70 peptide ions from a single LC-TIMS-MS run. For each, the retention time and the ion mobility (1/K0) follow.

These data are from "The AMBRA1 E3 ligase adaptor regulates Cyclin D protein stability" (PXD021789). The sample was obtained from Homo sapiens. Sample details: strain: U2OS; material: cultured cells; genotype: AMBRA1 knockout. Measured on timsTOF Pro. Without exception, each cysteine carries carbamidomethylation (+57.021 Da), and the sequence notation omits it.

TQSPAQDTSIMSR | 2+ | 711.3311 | 10.6 min | 0.987
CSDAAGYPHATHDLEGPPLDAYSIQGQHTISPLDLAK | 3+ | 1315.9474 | 24.9 min | 1.175
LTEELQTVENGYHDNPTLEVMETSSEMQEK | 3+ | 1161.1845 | 24.8 min | 1.123
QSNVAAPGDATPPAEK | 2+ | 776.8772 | 8.6 min | 1.036
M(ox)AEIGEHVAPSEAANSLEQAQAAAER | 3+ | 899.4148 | 19.3 min | 1.008
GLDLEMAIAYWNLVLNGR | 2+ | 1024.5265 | 44.6 min | 1.189
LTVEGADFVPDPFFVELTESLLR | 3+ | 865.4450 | 46.4 min | 0.986
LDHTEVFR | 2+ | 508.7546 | 17.6 min | 0.857
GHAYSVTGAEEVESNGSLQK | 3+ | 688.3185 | 12.8 min | 0.860
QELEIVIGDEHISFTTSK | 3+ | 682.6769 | 27.6 min | 0.980
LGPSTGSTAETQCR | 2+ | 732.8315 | 6.9 min | 0.990
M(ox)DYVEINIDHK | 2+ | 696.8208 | 15.2 min | 0.990
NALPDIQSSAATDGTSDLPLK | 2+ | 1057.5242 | 22.3 min | 1.247
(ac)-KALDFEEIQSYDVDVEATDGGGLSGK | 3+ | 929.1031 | 24.9 min | 1.021
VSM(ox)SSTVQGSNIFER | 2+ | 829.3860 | 15.2 min | 1.065
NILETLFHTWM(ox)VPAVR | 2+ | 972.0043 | 33.5 min | 1.156
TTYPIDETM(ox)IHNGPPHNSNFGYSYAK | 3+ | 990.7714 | 18.0 min | 1.111
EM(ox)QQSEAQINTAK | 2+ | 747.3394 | 4.1 min | 0.993
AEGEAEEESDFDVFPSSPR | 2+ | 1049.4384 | 21.0 min | 1.175
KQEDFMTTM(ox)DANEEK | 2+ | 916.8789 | 8.9 min | 1.082
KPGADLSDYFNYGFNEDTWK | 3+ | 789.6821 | 26.9 min | 0.931
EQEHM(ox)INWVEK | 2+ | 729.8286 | 11.3 min | 0.988
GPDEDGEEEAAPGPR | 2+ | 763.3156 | 6.7 min | 0.974
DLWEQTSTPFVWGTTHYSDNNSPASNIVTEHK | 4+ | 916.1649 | 27.4 min | 1.067
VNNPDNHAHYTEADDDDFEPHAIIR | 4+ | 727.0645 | 16.0 min | 0.971
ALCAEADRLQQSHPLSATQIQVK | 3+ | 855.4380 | 18.1 min | 1.029
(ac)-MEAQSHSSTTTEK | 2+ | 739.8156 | 3.7 min | 1.026
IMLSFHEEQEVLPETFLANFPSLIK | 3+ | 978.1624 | 39.3 min | 1.043
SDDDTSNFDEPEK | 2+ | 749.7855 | 7.7 min | 0.973
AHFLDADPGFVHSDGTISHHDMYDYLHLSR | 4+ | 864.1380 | 23.4 min | 1.050
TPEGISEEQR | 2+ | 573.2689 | 5.1 min | 0.872
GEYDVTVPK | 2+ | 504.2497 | 12.3 min | 0.855
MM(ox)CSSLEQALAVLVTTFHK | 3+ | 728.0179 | 40.3 min | 0.998
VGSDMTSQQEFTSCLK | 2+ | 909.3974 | 17.0 min | 1.103
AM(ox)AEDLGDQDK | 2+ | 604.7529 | 2.7 min | 0.886
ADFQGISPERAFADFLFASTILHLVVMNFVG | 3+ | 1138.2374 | 47.2 min | 1.156
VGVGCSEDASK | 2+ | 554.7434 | 0.7 min | 0.856
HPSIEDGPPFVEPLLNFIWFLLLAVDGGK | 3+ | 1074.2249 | 47.3 min | 1.073
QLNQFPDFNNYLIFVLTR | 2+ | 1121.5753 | 41.1 min | 1.254
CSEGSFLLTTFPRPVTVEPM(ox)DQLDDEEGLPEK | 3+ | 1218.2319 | 29.4 min | 1.147
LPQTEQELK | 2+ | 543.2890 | 8.8 min | 0.880
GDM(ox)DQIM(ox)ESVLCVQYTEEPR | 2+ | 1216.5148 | 21.7 min | 1.268
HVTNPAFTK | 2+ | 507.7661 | 4.7 min | 0.870
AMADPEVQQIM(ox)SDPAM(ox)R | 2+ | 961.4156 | 15.3 min | 1.126
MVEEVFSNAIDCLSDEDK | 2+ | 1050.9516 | 27.1 min | 1.205
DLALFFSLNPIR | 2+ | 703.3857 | 36.4 min | 0.985
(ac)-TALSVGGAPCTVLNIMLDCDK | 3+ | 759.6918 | 30.3 min | 0.910
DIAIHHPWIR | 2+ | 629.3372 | 19.0 min | 0.968
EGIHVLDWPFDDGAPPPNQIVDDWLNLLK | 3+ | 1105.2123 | 45.5 min | 1.067
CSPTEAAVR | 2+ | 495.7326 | 3.7 min | 0.859
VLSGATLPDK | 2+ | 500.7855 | 16.6 min | 0.859
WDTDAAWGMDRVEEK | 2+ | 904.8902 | 19.4 min | 1.181
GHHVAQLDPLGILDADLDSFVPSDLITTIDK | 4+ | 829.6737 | 41.1 min | 0.903
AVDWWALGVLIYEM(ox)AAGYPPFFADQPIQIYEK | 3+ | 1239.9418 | 47.0 min | 1.173
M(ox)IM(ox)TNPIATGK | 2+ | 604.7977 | 10.0 min | 0.917
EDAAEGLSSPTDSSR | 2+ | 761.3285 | 3.6 min | 1.020
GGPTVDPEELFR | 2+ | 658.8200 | 23.2 min | 0.952
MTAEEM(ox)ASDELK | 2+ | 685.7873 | 10.9 min | 0.973
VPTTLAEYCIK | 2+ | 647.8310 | 18.4 min | 0.979
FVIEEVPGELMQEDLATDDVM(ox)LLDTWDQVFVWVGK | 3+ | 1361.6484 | 47.0 min | 1.246
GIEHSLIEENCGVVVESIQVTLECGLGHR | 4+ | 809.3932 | 33.9 min | 1.009
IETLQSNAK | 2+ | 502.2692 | 4.5 min | 0.859
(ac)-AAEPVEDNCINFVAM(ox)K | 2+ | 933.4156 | 22.0 min | 1.189
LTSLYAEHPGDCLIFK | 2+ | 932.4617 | 22.4 min | 1.202
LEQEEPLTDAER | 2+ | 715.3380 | 11.3 min | 0.980
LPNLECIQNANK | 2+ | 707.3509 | 17.7 min | 0.988
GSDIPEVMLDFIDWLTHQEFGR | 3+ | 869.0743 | 47.0 min | 0.983
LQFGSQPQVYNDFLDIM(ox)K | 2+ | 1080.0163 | 28.5 min | 1.221
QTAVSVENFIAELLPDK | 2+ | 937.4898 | 38.9 min | 1.142
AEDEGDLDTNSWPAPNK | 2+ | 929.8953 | 16.3 min | 1.121